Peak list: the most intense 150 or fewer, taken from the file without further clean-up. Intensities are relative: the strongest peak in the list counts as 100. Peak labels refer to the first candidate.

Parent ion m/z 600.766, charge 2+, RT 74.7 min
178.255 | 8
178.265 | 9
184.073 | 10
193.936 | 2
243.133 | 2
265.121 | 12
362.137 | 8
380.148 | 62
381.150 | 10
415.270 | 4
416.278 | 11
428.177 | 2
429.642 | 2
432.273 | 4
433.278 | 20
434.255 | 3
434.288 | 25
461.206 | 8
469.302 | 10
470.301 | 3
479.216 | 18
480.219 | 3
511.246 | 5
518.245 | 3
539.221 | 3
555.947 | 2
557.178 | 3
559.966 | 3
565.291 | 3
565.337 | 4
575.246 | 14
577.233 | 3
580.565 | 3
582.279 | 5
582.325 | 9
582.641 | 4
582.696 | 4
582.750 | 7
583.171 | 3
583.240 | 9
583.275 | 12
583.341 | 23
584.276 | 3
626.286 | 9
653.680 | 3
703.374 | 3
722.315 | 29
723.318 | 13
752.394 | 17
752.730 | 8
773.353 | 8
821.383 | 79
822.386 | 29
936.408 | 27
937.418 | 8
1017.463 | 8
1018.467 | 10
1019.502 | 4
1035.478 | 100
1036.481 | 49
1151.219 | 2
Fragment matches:
265.121: y2 +VM(ox)
380.148: y3 +D
479.216: y4 +V
626.286: y5 +F
773.353: y6 +F
428.177: b4
575.246: b5 +F
722.315: b6 +F
821.383: b7 +V
936.408: b8 +D
1035.478: b9 +V
362.137: y3-18
461.206: y4-18
1017.463: b9-18
381.150: y3 M+1
480.219: y4 M+1
723.318: b6 M+1
822.386: b7 M+1
937.418: b8 M+1
1018.467: b9-18 M+1
1036.481: b9 M+1
Shortlist:
1. NPSEFFVDVM(ox) (confident)
Cleavages seen: 6 of 9 | Neutral mass: 1199.517 Da | Stretches of unproven order: N1-E4

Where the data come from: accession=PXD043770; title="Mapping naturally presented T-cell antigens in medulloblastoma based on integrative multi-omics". Sample species: Homo sapiens. These are peptides measured without any protease digest. Run on Orbitrap Fusion Lumos, fragmented with CID.